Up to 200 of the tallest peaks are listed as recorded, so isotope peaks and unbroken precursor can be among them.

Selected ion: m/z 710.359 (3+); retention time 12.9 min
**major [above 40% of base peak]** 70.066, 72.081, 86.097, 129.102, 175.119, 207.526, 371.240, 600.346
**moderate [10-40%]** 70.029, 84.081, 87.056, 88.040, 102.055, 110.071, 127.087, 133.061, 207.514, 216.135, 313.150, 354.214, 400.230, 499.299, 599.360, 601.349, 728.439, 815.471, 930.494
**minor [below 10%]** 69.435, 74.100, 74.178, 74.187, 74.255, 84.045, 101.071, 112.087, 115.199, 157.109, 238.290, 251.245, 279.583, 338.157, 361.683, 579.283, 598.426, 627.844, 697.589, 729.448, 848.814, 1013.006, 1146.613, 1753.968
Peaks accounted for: 175.12 is y1 +R; 371.24 is y3 +PV; 499.30 is y4 +Q; 600.35 is y5 +T; 728.44 is y6 +K; 815.47 is y7 +S; 930.49 is y8 +D; 400.23 is b3 +RKD; 157.11 is y1-H2O; 354.21 is y3-NH3; 216.14 is int SK; 70.07 is Imm-P; 72.08 is Imm-V; 84.05 is Imm-E-H2O; 84.08 is Imm-K-NH3; 86.10 is Imm-L/I; 87.06 is Imm-N; 88.04 is Imm-D; 101.07 is Imm-Q; 102.06 is Imm-E; 112.09 is Imm-R-NH3; 601.35 is y5 iso1; 729.45 is y6 iso1
Sequences that fit:
* RKDNLNDDEVDSKTQPVR, probability 0.90
Elemental formula: C86H145N29O34
From protein: Tyrosine-protein kinase Lyn (Lyn, P25911)
Protein positions: 8-25
Protein's organism: Mus musculus
Stretches of unproven order: R1-D3, N4-V10, P16-V17

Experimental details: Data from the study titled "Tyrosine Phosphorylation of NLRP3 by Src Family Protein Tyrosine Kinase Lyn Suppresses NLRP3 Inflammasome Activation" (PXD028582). organism=Mus musculus. Suspension trapping (quartz filter over C18) digestion; Q Exactive HF, MS1 380-1700 m/z at 60,000 resolution, top-10 HCD at 30,000 resolution, 30 s dynamic exclusion; Byonic search. The proteins were cleaved with trypsin. The spectra were recorded on Q Exactive HF.